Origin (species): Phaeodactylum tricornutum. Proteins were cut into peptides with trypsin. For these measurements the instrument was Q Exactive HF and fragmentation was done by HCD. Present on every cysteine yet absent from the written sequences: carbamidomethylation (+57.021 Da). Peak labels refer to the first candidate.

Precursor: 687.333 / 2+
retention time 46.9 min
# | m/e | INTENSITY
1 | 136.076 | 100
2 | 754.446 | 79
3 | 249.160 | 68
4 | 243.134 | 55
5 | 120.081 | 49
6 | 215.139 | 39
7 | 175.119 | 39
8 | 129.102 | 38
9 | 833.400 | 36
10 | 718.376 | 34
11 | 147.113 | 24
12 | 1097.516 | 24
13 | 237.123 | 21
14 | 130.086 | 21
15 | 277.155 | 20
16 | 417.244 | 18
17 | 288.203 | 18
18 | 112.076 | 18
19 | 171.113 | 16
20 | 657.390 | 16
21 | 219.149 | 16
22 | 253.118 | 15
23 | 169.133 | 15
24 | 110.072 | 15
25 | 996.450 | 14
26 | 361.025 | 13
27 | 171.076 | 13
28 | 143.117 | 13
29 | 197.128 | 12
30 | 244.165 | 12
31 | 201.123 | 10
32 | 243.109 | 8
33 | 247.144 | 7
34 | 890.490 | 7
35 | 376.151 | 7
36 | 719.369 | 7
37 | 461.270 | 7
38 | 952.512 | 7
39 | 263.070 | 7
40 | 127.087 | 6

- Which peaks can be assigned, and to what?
  175.119: y1, 288.203: y2, 417.244: y3, 718.376: y6, 833.400: y7, 996.450: y8, 1097.516: y9, 277.155: b2, 249.160: a2, 136.076: immonium Y

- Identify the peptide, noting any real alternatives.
  * YITYN[+0.9840]SVDELR, 98%